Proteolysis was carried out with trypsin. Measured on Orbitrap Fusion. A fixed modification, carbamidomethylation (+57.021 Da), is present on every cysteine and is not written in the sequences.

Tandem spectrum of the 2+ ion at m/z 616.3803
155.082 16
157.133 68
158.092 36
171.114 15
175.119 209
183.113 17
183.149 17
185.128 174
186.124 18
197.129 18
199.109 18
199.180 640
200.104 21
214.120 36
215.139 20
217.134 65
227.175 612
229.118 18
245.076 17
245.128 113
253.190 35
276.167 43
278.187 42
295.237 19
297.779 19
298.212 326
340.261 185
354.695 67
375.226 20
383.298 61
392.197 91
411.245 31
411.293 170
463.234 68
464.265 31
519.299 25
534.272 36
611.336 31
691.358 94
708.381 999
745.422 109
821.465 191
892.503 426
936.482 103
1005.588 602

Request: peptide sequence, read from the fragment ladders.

Converting the precursor at m/z 616.3803 (2+) to neutral mass gives 1230.746 Da.

The y series goes from the C-terminus, and its starting value is water plus a proton (19.018):
y1 175.119: +156.101 = R
y? 464.265: +289.146 = a stretch of undetermined residues
y? 611.336: +147.071 = F
y? 708.381: +97.045 = P
y? 821.465: +113.084 = L/I
y? 892.503: +71.038 = A
y? 1005.588: +113.085 = L/I
Remaining mass between the last y ion and MH+: 226.17 = tentatively L/I + L/I

b series (read from the N-terminus; start 1.007, a proton):
b2 227.175: +226.168 = tentatively L/I + L/I
b3 340.261: +113.086 = L/I
b4 411.293: +71.032 = A

The steps fix [226.168 Da]LALPF[289.146 Da]R, where a mass stands for residues that they leave open. Any L could be I.

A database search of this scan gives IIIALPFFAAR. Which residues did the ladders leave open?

Gap 226.168 -> II (226.168)
Gap 289.146 -> FAA (289.143)
Peptide mass: 1230.749 Da (calculated).

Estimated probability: 99%
Marked peaks: 175.119 y1, 464.265 y4, 611.336 y5, 708.381 y6, 354.695 y6++, 821.465 y7, 411.245 y7++, 892.503 y8, 1005.588 y9, 227.175 b2, 340.261 b3, 411.293 b4, 158.092 y1-NH3, 691.358 y6-NH3, 199.180 a2, 157.133 internal-IA-CO, 185.128 internal-IA, 217.134 internal-PF-CO, 245.128 internal-PF, 298.212 internal-IIA, 392.197 internal-PFF, 463.234 internal-PFFA, 534.272 internal-PFFAA